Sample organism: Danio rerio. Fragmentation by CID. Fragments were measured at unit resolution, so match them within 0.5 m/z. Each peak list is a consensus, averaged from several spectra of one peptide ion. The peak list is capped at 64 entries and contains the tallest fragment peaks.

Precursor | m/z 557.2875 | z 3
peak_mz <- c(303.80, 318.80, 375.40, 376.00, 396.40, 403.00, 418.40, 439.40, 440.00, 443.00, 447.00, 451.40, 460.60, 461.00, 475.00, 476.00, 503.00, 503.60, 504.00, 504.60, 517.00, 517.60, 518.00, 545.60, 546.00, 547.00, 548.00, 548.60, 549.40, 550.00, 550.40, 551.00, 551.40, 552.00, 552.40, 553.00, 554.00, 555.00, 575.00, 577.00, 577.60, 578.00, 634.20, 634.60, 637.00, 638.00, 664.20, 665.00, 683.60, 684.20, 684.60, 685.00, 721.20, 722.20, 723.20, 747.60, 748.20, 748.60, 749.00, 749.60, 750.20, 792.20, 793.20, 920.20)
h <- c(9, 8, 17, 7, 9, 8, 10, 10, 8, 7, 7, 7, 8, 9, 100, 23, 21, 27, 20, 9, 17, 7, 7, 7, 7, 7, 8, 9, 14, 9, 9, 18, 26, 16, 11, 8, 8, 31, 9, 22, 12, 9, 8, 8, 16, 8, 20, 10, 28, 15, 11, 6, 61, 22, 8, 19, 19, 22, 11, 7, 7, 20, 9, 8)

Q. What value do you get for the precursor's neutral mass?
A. 1668.841 Da, from (m/z − 1.00728) × 3.

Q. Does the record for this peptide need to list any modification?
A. Reportable modification: yes; oxidation on M4.

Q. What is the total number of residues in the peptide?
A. Residue count: 15.

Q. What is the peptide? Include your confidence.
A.
* HIPM[Oxidation]AALQAGFNVER (prob. 99%)

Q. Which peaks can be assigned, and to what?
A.
  403.00 y3
  460.60 y8++
  475.00 b9++
  503.60 b10++
  517.60 y9++
  548.00 b5-H2O
  551.40 precursor-H2O+++
  577.60 b11++
  634.20 b12++
  664.20 y5
  683.60 b13++
  721.20 y6
  722.20 y6 iso1
  748.20 b14++
  792.20 y7
  793.20 y7 iso1
  920.20 y8

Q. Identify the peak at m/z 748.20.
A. The identity of the m/z 748.20 peak is b14++: the first 14 residues (HIPMAALQAGFNVE), charge 2+.

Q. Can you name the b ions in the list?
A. b9, b10, b11, b12, b13 and b14.

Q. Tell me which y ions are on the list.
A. y3, y5, y6, y7, y8 and y9.